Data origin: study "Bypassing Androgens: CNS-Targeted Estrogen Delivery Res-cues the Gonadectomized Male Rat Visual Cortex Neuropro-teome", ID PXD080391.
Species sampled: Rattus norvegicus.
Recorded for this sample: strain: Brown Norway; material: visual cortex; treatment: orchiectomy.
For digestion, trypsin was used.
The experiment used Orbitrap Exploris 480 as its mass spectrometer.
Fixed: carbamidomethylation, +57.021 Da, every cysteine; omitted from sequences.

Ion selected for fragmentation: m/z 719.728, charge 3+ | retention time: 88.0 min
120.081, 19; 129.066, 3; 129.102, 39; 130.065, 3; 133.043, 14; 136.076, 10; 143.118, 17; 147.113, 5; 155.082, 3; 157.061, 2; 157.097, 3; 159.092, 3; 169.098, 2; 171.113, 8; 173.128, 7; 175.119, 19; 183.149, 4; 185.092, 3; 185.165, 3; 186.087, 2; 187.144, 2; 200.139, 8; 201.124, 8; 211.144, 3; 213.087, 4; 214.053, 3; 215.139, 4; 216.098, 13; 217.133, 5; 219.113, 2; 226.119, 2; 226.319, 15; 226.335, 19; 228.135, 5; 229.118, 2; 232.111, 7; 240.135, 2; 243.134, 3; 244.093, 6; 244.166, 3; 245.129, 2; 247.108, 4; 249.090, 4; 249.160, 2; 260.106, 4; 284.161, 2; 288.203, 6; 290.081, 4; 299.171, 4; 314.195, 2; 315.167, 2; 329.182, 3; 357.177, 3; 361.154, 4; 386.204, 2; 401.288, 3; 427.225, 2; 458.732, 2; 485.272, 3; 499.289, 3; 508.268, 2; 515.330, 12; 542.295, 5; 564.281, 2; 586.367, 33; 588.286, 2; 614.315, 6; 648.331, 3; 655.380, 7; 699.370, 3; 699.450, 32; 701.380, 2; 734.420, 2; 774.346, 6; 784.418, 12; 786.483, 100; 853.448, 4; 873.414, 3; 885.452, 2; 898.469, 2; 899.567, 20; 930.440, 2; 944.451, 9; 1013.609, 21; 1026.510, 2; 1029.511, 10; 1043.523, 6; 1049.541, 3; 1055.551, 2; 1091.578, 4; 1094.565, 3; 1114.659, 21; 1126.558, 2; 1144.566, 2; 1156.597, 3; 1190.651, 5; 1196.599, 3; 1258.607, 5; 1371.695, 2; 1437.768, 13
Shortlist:
1. GIKNELECVTNISLANIIR (confidence 0.99)
PTMs: only the fixed ones
Monoisotopic mass: 2156.1623 Da
Explained intensity: 62%
Assignments: 175.119 -> y1; 288.203 -> y2; 401.288 -> y3; 515.330 -> y4; 586.367 -> y5; 699.450 -> y6; 786.483 -> y7; 899.567 -> y8; 1013.609 -> y9; 1114.659 -> y10; 171.113 -> b2; 542.295 -> b5; 655.380 -> b6; 784.418 -> b7; 944.451 -> b8; 1043.523 -> b9; 1144.566 -> b10; 1258.607 -> b11; 1371.695 -> b12; 1126.558 -> b10-H2O; 143.118 -> a2; 173.128 -> internal VT-CO; 186.087 -> internal AN; 200.139 -> internal NI-CO; 201.124 -> internal VT; 215.139 -> internal EL-CO; 216.098 -> internal TN; 228.135 -> internal NI; 232.111 -> internal CV-CO; 243.134 -> internal EL; 244.093 -> internal NE; 260.106 -> internal CV; 290.081 -> internal EC; 299.171 -> internal LAN; 315.167 -> internal VTN; 329.182 -> internal TNI; 357.177 -> internal NEL; 361.154 -> internal CVT; 386.204 -> internal SLAN; 485.272 -> internal IKNE; 133.043 -> Imm-C(cam)